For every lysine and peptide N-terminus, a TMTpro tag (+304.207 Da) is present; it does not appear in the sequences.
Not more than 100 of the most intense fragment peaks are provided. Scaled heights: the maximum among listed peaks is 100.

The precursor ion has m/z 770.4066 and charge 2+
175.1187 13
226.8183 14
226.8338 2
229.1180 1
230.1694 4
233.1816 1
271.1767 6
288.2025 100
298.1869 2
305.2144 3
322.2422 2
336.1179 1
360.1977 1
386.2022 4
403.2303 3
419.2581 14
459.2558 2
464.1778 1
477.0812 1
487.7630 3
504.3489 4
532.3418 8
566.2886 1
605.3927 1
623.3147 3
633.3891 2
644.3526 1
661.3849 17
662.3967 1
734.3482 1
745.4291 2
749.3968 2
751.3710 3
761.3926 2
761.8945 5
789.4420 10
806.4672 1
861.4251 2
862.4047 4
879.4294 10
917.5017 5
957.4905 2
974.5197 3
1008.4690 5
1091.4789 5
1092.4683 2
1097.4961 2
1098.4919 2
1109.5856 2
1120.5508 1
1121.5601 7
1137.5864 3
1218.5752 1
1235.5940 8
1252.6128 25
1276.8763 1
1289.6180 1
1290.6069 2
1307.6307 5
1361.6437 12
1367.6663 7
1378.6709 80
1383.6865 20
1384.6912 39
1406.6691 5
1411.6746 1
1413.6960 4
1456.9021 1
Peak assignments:
* 175.1187 = y1
* 288.2025 = y2
* 403.2303 = y3
* 566.2886 = y4
* 623.3147 = y5
* 751.3710 = y6
* 879.4294 = y7
* 1008.4690 = y8
* 1121.5601 = y9
* 419.2581 = b1
* 532.3418 = b2
* 661.3849 = b3
* 789.4420 = b4
* 917.5017 = b5
* 974.5197 = b6
* 1137.5864 = b7
* 1252.6128 = b8
* 271.1767 = y2-NH3
* 386.2022 = y3-NH3
* 734.3482 = y6-NH3
* 861.4251 = y7-H2O
* 862.4047 = y7-NH3
* 644.3526 = b3-NH3
* 957.4905 = b6-NH3
* 1120.5508 = b7-NH3
* 1235.5940 = b8-NH3
* 504.3489 = a2
* 633.3891 = a3
* 1109.5856 = a7
* 761.8945 = parent-NH3++
* 229.1180 = internal DI
* 336.1179 = internal GYD
* 464.1778 = internal QGYD
* 305.2144 = intact tag
Proposed peptide: NLEQQGYDIR
Assignment confidence: 99%
PTMs: only the fixed ones
Bond coverage: 9 of 9
Protein: Gliding-motility protein MglA (MglA, Q6MH29)
Residues: 123-132
Protein's organism: Bdellovibrio bacteriovorus
Measured neutral mass: 1538.799 Da
Order taken from the database: none

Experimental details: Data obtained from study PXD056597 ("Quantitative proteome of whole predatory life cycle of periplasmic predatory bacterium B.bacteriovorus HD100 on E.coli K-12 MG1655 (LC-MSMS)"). The origin of the sample is Bdellovibrio bacteriovorus HD100. Sample conditions: strain: HD100 and K-12 MG1655; material: cell pellet; genotype: wild type; medium: Ca/HEPES buffer. Cleaved with trypsin. Note that the instrument was Orbitrap Fusion Lumos.